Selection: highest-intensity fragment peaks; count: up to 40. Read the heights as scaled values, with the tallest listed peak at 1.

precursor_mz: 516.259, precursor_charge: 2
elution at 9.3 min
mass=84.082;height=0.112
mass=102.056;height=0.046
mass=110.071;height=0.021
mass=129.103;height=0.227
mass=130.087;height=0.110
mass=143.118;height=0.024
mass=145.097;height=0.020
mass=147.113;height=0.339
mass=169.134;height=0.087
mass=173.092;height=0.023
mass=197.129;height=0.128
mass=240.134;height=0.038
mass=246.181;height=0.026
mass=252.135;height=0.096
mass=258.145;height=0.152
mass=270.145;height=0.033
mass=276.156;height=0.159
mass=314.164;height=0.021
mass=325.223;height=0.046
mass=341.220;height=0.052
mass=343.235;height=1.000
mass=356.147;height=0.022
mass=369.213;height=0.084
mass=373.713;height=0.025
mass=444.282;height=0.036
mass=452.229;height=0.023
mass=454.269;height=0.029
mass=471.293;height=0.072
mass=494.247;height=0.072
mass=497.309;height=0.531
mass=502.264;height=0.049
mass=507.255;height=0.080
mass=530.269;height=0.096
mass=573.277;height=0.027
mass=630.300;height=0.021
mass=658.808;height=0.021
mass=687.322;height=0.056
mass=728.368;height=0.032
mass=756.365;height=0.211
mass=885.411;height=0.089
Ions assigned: imm K-NH3 84.082, imm E 102.056, y(1)-H2O 129.103, y(1)-NH3 130.087, y(1) 147.113, y(2)-H2O 258.145, y(2) 276.156, b(6)++ 314.164, int(PEE) 356.147, precursor-H2O++ 507.255, b(5) 530.269, a(7) 728.368, b(7) 756.365, b(8) 885.411
Assignment: TSRNAPEEK [confident]
Theoretical neutral mass: 1030.5043 Da; Bonds covered: 4 of 8; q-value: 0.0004; Neutral mass: 1030.503 Da

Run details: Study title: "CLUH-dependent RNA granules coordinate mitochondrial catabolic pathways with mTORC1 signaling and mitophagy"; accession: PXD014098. Taxonomy: Mus musculus. Conditions of this sample: material: primary hepatocytes; genotype: liver-specific Cluh knockout. The sample was digested using trypsin. Setup: Q Exactive, HCD.